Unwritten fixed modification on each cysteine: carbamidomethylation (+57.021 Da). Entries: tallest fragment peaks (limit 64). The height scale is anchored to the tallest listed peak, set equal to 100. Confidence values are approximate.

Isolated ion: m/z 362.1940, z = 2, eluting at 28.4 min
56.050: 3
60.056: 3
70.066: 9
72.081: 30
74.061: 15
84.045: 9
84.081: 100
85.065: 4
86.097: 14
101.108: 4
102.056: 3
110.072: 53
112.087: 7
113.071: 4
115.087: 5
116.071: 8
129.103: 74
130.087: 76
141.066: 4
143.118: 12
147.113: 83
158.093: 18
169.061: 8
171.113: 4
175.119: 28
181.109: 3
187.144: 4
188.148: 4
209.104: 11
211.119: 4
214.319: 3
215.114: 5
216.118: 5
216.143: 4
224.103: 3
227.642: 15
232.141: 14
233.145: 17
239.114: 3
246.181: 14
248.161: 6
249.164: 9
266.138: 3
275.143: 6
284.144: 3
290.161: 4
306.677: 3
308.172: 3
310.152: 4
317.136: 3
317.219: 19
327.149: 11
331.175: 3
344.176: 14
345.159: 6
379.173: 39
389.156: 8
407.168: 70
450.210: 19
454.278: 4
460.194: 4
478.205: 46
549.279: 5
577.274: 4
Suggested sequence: [-17.0265]-QGTHAVK
Assignment confidence: 0.99
Other possibilities: none close
Modified residues: cyclisation to pyroglutamate on the N-terminus
Calculated monoisotopic mass: 722.3711 Da
Precursor error: +3.2 ppm
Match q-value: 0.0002
Organism: Staphylococcus aureus
Observed mass: 722.373 Da
Marked peaks: 72.081 = imm. V, 74.061 = imm. T, 84.045 = a1, 84.081 = imm. K-NH3, 101.108 = imm. K, 110.072 = imm. H, 129.103 = y1-H2O, 130.087 = y1-NH3, 141.066 = a2, 143.118 = internal AV-CO, 147.113 = y1, 169.061 = b2, 171.113 = internal AV, 181.109 = internal HA-CO, 209.104 = internal HA, 211.119 = internal TH-CO, 227.642 = y4²⁺, 239.114 = internal TH, 246.181 = y2, 306.677 = y6²⁺, 308.172 = internal HAV, 310.152 = internal THA, 317.219 = y3, 379.173 = a4, 389.156 = b4-H2O, 407.168 = b4, 450.210 = a5, 454.278 = y4, 460.194 = b5-H2O, 478.205 = b5, 549.279 = a6, 577.274 = b6

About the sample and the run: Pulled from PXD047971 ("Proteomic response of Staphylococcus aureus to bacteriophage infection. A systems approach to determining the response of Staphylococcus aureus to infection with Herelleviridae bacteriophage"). The sample was prepared from Staphylococcus aureus. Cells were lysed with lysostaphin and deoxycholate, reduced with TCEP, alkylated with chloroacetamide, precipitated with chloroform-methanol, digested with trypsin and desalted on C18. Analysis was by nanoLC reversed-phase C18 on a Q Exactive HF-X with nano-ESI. Conditions of this sample: strain: SA191REV (sequence type 239); material: cells; medium: LB. The peptides come from proteins digested with trypsin.